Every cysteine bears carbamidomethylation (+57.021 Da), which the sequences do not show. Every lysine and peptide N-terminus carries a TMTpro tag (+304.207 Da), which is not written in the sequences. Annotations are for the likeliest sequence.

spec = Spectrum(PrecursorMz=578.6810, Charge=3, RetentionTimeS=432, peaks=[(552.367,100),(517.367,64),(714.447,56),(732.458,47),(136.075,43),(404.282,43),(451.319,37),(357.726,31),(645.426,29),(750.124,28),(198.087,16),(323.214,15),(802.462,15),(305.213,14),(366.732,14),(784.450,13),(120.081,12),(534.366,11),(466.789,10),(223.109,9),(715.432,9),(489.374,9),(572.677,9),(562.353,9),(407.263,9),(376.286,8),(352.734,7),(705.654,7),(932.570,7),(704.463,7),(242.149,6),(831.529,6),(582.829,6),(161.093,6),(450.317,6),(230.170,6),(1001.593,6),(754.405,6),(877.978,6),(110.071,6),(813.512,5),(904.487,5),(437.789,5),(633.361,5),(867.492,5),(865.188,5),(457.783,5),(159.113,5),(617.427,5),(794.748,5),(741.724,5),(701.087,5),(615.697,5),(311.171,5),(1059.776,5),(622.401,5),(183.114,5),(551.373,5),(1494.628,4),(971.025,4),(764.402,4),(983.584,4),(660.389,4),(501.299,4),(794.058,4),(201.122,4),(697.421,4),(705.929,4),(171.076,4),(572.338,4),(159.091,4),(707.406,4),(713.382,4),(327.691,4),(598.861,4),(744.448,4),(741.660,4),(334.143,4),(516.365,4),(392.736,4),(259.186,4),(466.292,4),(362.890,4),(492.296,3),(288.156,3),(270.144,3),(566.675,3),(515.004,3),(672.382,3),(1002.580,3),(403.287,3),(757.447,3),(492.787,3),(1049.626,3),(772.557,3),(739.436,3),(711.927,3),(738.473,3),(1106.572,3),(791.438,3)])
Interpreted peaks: y_1 +K (451.32), y_2 +T (552.37), y_3 +Y (715.43), y_4 +S (802.46), y_6 +VT (1002.58), b_1 +V (404.28), b_2 +I (517.37), b_3 +Q (645.43), b_4 +S (732.46), b_5 +V (831.53), b_6 +T (932.57), y_3-H2O (697.42), y_4-H2O (784.45), y_6-H2O 2+ (492.79), b_4-H2O (714.45), b_5-H2O (813.51), b_7-H2O (1001.59), a_1 (376.29), a_2 (489.37), a_3 (617.43), a_4 (704.46), precursor-H2O 3+ (572.68), int(VT-H2O) (183.11), int(VT) (201.12), int(IQ) (242.15), int(SVT-H2O) (270.14), int(SVT) (288.16), immonium Y (136.08), cleaved tag (305.21)
Peptide: VIQSVTSYTK - almost certain, 99%
Modified residues: only the fixed ones | Theoretical neutral mass: 1733.0220 Da | Precursor error: -0.5 ppm | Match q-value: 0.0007 | From protein: Auxilin (DNAJC6, O75061) | Location: 52-61 | Protein's organism: Homo sapiens | Stretches of unproven order: none

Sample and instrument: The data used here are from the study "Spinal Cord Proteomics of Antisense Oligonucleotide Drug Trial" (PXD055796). Organism of origin: Homo sapiens. Sample details: run type: fraction series; material: spinal cord tissue; extract: high-pH reversed-phase peptide fraction; fraction: 23. The peptides result from digestion with trypsin. Data were collected with HCD fragmentation on Orbitrap Astral.